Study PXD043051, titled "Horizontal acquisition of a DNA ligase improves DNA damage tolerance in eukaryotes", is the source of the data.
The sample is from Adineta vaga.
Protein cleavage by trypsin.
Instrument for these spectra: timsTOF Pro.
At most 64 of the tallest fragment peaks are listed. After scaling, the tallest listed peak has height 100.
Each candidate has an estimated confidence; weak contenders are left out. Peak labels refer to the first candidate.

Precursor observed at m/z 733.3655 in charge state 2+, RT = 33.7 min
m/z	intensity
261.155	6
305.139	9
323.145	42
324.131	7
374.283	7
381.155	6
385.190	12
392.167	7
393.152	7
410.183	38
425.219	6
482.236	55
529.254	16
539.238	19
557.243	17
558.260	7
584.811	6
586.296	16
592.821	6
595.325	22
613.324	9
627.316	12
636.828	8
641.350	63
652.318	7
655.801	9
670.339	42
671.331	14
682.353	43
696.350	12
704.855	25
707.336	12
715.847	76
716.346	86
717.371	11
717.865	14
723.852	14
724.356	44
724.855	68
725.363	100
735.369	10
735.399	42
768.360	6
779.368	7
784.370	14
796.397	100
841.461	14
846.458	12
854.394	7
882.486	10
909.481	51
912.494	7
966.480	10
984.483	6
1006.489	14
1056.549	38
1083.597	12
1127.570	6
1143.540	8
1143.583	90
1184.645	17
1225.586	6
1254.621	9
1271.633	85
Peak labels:
| m/z | ion |
|---|---|
| 725.363 | precursor-NH3^2 M+1 |
| 796.397 | y7 |
| 1143.583 | y10 |
| 1271.633 | y11 |
| 724.855 | precursor-NH3^2 |
| 482.236 | y4 |
| 909.481 | y8 |
| 724.356 | precursor-H2O^2 |
| 682.353 | y6 |
| 670.339 | b6 |
| 323.145 | b3 |
| 1056.549 | y9 |
| 410.183 | b4 |
| 704.855 | y12^2 |
| 595.325 | y5 |
| 539.238 | b5-H2O |
| 557.243 | b5 |
| 529.254 | a5 |
| 784.370 | b7 |
| 696.350 | y12-NH3^2 |
| 627.316 | y11-H2O^2 |
| 966.480 | b9-H2O |
| 305.139 | b3-H2O |
| 1254.621 | y11-NH3 |
| 854.394 | b8-NH3 |
| 779.368 | y7-NH3 |
| 392.167 | b4-H2O |
| 393.152 | b4-NH3 |
| 652.318 | b6-H2O |
| 984.483 | b9 |
| 425.219 | y3 |
Top candidate: GHQSFINSIGYSR
Match probability: 99%
PTMs: none | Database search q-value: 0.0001 | Measured neutral mass: 1464.716 Da | Stretches of unproven order: Y11-R13